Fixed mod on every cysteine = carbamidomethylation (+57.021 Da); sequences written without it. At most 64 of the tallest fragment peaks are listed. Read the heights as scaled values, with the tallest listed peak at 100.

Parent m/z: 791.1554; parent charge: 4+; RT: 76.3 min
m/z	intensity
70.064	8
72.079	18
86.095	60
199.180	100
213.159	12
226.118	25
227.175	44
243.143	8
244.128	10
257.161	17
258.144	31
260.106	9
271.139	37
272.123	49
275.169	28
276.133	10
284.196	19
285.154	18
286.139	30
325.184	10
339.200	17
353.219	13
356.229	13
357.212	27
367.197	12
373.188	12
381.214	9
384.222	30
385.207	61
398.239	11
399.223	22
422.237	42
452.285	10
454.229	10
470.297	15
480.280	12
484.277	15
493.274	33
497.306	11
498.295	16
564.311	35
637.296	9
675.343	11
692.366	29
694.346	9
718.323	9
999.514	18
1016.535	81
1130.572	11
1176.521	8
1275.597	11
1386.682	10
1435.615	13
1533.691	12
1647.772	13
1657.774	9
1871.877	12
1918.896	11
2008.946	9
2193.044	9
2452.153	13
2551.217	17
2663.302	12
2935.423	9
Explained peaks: y2 (275.169); y3 (422.237); y4 (493.274); y5 (564.311); y6 (692.366); y16 (1871.877); y17 (2008.946); y19 (2193.044); y21 (2452.153); y22 (2551.217); y26 (2935.423); b2 (227.175); b3 (284.196); b4 (399.223); b5 (498.295); y2-H2O (257.161); y2-NH3 (258.144); y6-NH3 (675.343); y9-NH3 (999.514); b4-H2O (381.214); b5-H2O (480.280); a2 (199.180); a5 (470.297); internal VL (213.159); internal PQ (226.118); internal VC (260.106); internal QAA (271.139); internal GN(+0.98)V (272.123); internal FQ (276.133); internal LGN(+0.98) (286.139); internal PQV (325.184); internal LVC (373.188); internal LGN(+0.98)V (385.207); immonium P (70.064); immonium V (72.079); immonium L/I (86.095)
Suggested sequence: LLGN(+0.98)VLVCVLAHHFGHDFN(+0.98)PQVQAAFQK
Reliability: leaning
Also possible: LLGNVLVCVLAHHFGHDFN(+0.98)PQVQAAFQK picked at isotope +1 (doubtful); LLGN(+0.98)VLVCVLAHHFGHDFNPQVQAAFQK picked at isotope +1 (doubtful)

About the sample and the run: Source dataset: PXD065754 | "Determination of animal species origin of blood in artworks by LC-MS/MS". Conditions of this sample: extract: tryptic peptide digest. Protein cleavage by trypsin. Data were collected on timsTOF HT.